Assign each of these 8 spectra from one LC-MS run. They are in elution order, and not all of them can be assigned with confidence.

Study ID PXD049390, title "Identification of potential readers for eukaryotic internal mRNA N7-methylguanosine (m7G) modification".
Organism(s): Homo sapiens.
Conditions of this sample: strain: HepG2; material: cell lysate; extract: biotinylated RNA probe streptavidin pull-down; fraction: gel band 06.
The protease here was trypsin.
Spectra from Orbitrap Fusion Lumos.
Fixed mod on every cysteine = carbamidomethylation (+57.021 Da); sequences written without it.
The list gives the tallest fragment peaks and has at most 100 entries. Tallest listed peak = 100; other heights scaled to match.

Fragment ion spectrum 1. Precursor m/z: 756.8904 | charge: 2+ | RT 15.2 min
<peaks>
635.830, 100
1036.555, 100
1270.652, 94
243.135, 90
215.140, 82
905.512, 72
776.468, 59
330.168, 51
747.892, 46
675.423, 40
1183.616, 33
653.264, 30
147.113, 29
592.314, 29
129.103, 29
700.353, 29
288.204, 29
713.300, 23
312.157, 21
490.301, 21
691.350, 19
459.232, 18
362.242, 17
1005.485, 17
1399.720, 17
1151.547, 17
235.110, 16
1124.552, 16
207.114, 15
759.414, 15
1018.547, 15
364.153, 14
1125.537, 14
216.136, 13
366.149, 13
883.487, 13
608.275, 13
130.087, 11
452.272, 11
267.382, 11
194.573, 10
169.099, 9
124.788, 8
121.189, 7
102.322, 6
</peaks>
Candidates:
1) LESFMETGKGASKK, near certain
Theoretical neutral mass: 1511.7654 Da
Error: +0.6 ppm
Labelled peaks: {"y1-18": 129.10, "y1-17": 130.09, "y1": 147.11, "internal SF-28": 207.11, "a2": 215.14, "internal SK": 216.14, "internal SF": 235.11, "b2": 243.14, "b3-18": 312.16, "b3": 330.17, "y3": 362.24, "internal ESF": 364.15, "internal SFM": 366.15, "b4-18": 459.23, "y5": 490.30, "y11^2+": 592.31, "b5": 608.28, "y12^2+": 635.83, "y7": 675.42, "y13-18^2+": 691.35, "y13^2+": 700.35, "p-18^2+": 747.89, "y8": 776.47, "y9": 905.51, "b9-18": 1005.49, "y10-18": 1018.55, "y10": 1036.56, "b11": 1151.55, "y11": 1183.62, "y12": 1270.65}

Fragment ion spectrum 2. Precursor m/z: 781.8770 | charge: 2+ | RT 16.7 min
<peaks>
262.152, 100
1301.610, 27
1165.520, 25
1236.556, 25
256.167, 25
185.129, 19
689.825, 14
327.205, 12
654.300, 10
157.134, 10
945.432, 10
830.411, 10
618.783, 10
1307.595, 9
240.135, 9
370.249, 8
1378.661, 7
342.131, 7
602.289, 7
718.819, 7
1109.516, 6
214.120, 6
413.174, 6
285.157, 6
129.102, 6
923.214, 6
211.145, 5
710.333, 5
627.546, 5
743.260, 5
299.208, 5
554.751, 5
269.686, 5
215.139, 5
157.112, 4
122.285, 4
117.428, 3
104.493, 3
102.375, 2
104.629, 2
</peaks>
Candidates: none found

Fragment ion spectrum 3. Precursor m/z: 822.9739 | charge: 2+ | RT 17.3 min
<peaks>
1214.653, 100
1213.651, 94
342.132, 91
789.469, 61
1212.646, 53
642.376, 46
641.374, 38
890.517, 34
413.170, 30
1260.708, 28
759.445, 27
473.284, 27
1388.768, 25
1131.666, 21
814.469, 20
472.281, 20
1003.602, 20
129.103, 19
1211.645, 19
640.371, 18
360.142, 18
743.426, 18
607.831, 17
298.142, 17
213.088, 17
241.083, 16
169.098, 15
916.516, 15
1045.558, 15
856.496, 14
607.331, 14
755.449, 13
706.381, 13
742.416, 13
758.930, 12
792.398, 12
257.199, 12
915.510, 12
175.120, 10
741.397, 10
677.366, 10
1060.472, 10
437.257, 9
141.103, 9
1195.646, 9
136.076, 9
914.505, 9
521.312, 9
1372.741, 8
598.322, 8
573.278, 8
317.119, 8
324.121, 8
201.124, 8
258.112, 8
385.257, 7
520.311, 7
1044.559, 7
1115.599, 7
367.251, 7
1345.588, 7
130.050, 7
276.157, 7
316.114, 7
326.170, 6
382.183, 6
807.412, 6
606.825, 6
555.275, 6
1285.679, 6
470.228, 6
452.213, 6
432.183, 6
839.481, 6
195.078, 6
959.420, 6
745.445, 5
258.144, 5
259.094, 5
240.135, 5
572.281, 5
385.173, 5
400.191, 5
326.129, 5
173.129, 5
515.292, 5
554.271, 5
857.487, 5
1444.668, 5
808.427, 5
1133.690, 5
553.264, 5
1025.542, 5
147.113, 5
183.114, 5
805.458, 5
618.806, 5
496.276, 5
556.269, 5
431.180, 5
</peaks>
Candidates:
1) KKQEQLTPGVVYVR, near certain
Theoretical neutral mass: 1643.9359 Da
Error: -1.6 ppm
Labelled peaks: {"Imm-Y": 136.08, "y1": 175.12, "b2": 257.20, "b3-18": 367.25, "b3": 385.26, "y3": 437.26, "b6": 755.45, "y13^2+": 758.93, "y7": 789.47, "p-17^2+": 814.47, "b7-17": 839.48, "b7": 856.50, "y8": 890.52, "y9": 1003.60, "y10": 1131.67, "y11": 1260.71, "y12": 1388.77}

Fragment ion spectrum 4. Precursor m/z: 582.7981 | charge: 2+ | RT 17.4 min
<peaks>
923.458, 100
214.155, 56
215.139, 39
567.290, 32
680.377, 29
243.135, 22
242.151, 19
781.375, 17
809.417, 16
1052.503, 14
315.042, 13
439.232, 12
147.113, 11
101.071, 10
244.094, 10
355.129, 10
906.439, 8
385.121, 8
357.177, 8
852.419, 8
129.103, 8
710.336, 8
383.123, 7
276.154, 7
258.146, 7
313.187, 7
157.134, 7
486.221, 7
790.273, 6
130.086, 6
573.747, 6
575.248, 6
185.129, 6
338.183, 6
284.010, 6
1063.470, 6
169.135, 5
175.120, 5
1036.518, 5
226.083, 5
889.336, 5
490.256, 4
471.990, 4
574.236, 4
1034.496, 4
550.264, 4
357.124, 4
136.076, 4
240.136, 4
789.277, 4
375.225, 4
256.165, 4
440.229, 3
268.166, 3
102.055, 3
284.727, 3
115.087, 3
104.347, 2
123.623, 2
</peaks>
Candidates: no peptide assigned

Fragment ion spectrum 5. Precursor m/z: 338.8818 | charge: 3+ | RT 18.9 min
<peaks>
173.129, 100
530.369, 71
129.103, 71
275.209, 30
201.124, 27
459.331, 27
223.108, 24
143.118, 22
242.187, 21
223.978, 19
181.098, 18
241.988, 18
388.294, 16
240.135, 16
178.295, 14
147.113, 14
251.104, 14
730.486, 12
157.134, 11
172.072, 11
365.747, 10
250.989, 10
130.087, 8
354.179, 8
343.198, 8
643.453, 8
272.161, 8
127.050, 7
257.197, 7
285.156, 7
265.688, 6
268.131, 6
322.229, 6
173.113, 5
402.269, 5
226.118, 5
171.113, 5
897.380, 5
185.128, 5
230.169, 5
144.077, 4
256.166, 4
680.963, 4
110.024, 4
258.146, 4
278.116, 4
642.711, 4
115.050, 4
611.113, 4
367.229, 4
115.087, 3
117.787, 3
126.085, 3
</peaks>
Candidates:
1) NGLSLAALKK, near certain
Theoretical neutral mass: 1013.6233 Da
Error: +0.2 ppm
Labelled peaks: {"y1-18": 129.10, "y1-17": 130.09, "a2": 144.08, "y1": 147.11, "b2": 172.07, "y4^2+": 230.17, "internal GLS-18": 240.14, "internal LAA": 256.17, "y2-18": 257.20, "internal GLS": 258.15, "y5^2+": 265.69, "b3-17": 268.13, "internal SLA": 272.16, "y2": 275.21, "b3": 285.16, "y6^2+": 322.23, "internal SLAA": 343.20, "b4-18": 354.18, "y7^2+": 365.75, "y3": 388.29, "y4": 459.33, "y5": 530.37, "y6": 643.45, "y7": 730.49}

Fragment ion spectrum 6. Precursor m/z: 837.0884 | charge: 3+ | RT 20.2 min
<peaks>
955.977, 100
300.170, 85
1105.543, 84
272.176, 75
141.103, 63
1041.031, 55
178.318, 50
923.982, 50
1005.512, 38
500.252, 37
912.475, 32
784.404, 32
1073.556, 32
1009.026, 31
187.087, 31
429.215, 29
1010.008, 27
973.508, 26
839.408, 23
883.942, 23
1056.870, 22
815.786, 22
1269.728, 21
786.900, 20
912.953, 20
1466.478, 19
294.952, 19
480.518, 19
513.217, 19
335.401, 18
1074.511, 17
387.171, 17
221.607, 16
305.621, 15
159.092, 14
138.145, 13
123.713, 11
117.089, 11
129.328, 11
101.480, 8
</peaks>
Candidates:
1) LWEAVSGAQPVGREEVEHM[Oxidation]IQK, very likely
Theoretical neutral mass: 2508.2431 Da
Error: +0.1 ppm
Labelled peaks: {"Imm-W": 159.09, "a2": 272.18, "b2": 300.17, "internal WEA": 387.17, "b3": 429.22, "b4": 500.25, "internal VEHM[Oxidation]": 513.22, "y13^2+": 784.40, "y15^2+": 883.94, "y16^2+": 912.48, "y17-64^2+": 923.98, "y17^2+": 955.98, "y18-64^2+": 973.51, "y18^2+": 1005.51, "y19-64^2+": 1009.03, "y19^2+": 1041.03, "y20-64^2+": 1073.56, "y20^2+": 1105.54}

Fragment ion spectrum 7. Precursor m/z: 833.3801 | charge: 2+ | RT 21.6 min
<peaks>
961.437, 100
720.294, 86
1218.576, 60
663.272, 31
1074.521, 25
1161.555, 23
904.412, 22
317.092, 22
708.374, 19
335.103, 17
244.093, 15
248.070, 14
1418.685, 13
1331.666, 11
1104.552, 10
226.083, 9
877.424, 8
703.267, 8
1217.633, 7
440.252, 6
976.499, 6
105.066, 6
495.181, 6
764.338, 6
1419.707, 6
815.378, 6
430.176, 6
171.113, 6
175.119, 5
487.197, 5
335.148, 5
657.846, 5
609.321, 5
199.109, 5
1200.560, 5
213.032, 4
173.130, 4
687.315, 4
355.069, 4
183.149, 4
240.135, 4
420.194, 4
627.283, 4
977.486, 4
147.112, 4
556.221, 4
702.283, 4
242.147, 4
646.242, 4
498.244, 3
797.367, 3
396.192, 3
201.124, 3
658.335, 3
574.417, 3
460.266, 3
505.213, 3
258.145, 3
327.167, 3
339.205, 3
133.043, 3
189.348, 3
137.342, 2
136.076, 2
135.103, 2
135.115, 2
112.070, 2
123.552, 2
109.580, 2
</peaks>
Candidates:
1) SCSLGSLGALGPACCR, near certain
Theoretical neutral mass: 1664.7433 Da
Error: +1.4 ppm
Labelled peaks: {"Imm-C(cam)": 133.04, "internal LG": 171.11, "internal SL-28": 173.13, "y1": 175.12, "internal SL": 201.12, "internal SLG-18": 240.14, "b2": 248.07, "internal SLG": 258.15, "b3-18": 317.09, "b3": 335.10, "y2": 335.15, "internal ALGP": 339.21, "b4-18": 430.18, "b5-18": 487.20, "y3": 495.18, "b5": 505.21, "y5-17": 646.24, "y5": 663.27, "b7-18": 687.32, "y6-17": 703.27, "y6": 720.29, "b9-18": 815.38, "y8": 904.41, "y9": 961.44, "y10": 1074.52, "y11": 1161.56, "y12-18": 1200.56, "y12": 1218.58, "y13": 1331.67, "y14": 1418.69}

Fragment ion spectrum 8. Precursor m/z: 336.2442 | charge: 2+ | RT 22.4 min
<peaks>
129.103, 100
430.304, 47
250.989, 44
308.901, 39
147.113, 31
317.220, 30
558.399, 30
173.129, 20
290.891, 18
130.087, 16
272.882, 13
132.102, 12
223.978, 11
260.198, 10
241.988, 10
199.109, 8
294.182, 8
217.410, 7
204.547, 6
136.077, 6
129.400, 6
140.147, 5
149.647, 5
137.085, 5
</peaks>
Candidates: no reliable match